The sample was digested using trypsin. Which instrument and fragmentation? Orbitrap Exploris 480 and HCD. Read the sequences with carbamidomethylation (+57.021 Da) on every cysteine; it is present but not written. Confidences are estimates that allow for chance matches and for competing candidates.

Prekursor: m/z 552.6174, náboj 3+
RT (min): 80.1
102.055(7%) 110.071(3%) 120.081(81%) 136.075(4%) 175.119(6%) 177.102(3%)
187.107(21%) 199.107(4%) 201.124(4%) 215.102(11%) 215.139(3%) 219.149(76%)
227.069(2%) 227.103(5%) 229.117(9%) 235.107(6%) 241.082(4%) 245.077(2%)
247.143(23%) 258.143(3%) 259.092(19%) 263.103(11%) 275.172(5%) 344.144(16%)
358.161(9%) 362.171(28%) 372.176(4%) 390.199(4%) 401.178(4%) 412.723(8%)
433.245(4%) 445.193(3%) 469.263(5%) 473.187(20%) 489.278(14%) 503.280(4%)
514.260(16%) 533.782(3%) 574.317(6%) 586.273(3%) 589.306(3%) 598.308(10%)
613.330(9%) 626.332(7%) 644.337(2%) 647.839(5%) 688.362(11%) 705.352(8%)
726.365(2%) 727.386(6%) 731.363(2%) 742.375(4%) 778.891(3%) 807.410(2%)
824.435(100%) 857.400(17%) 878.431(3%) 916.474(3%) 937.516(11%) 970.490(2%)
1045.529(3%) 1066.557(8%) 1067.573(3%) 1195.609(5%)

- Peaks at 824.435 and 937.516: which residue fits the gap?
  The two peaks differ by 113.081; this matches leucine or isoleucine (L/I), residue mass 113.084.

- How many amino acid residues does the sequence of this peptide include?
  15 residues in total.

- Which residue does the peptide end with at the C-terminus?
  R, that is, arginine.

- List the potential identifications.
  {"VFDVEELPTHGGSLR": "secure"}

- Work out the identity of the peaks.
  175.119 -> y(1), 489.278 -> y(5), 626.332 -> y(6), 727.386 -> y(7), 824.435 -> y(8), 412.723 -> y(8)++, 937.516 -> y(9), 469.263 -> y(9)++, 1066.557 -> y(10), 533.782 -> y(10)++, 1195.609 -> y(11), 598.308 -> y(11)++, 647.839 -> y(12)++, 705.352 -> y(13)++, 778.891 -> y(14)++, 247.143 -> b(2), 362.171 -> b(3), 807.410 -> y(8)-NH3, 589.306 -> y(11)-H2O++, 219.149 -> a(2), 187.107 -> internal DV-CO, 199.107 -> internal PT, 201.124 -> internal SL, 215.102 -> internal DV, 229.117 -> internal VE, 235.107 -> internal FD-CO, 241.082 -> internal EE-H2O, 258.143 -> internal GSL, 259.092 -> internal EE, 263.103 -> internal FD, 344.144 -> internal DVE, 358.161 -> internal VEE, 372.176 -> internal EEL, 473.187 -> internal DVEE, 102.055 -> imm E, 110.071 -> imm H, 120.081 -> imm F
Probable second peptide in the scan: RDEIVEDLNALDQK [z=3] - 275.172 -> y(2), 390.199 -> y(3), 401.178 -> b(3), 503.280 -> y(4), 514.260 -> b(4), 574.317 -> y(5), 613.330 -> b(5), 688.362 -> y(6), 742.375 -> b(6), 857.400 -> b(7), 916.474 -> y(8)